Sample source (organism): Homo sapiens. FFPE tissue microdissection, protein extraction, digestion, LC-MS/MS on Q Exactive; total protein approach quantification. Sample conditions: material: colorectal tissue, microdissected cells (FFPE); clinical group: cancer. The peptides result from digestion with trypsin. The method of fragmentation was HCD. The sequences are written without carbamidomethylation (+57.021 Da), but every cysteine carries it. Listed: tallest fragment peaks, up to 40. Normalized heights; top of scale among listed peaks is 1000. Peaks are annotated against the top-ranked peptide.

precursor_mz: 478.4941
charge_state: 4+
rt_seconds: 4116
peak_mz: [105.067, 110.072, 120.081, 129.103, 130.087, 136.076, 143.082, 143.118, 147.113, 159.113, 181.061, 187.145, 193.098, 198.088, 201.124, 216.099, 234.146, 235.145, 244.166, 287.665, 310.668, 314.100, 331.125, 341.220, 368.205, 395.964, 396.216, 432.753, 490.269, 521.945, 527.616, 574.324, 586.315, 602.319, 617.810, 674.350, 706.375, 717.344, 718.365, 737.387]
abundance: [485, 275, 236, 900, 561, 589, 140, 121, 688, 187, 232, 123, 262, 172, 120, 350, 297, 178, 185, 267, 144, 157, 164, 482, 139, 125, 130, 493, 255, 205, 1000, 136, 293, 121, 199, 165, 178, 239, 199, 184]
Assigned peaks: y1 (147.11), y2 (234.15), y7 2+ (432.75), y8 2+ (490.27), y13 3+ (527.62), y13 4+ (395.96), b2 (216.10), b3 (331.13), y1-H2O (129.10), y1-NH3 (130.09), b2-H2O (198.09), b3-NH3 (314.10), int LS (201.12), int PRN (368.21), int PRNPH (602.32), int PRNPHN[Deamidated] (717.34), imm. H (110.07), imm. F (120.08), y13 4+ isotope (396.22)
Interpretation: SQDPRNPHN[Deamidated]DRFVLSK [high, 85%] / SQDPRN[Deamidated]PHNDRFVLSK [very low, 5%]
These differ only in where the modification sits.
Modifications: deamidation on N9
Calculated monoisotopic mass: 1909.9395 Da
Mass error: +4.1 ppm
Backbone bonds with an ion: 6 of 15
From protein: Transketolase (TKT, P29401)
Residues: 60-75
Observed mass: 1909.947 Da